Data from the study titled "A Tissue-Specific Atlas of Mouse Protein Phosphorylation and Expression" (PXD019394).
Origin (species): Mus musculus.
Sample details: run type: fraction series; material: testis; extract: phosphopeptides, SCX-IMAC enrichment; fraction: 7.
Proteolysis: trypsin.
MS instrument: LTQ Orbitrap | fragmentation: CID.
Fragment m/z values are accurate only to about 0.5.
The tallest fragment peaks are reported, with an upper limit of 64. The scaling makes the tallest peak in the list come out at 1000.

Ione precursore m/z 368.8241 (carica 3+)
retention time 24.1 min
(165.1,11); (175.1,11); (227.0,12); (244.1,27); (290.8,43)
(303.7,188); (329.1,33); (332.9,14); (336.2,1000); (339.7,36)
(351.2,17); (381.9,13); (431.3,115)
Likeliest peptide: SRVS(+79.97)VS(+79.97)PGR (highly likely, 95%)
Molecular formula: C38H71N15O19P2 | Calculated monoisotopic mass: 1103.4526 Da | Share of listed intensity explained: 80% | Bond coverage: 2 of 8 | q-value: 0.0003 | Source protein: Serine/arginine repetitive matrix protein 1 (Srrm1, Q52KI8) | Position in protein: 424-432
Peak annotations:
(165.1,11) (unassigned); (175.1,11) (unassigned); (227.0,12) (unassigned); (244.1,27) (b2); (290.8,43) (unassigned)
(303.7,188) (unassigned); (329.1,33) (y3); (332.9,14) (unassigned); (336.2,1000) (p-H3PO4+++); (339.7,36) (b6-H3PO4++)
(351.2,17) (unassigned); (381.9,13) (unassigned); (431.3,115) (y7++)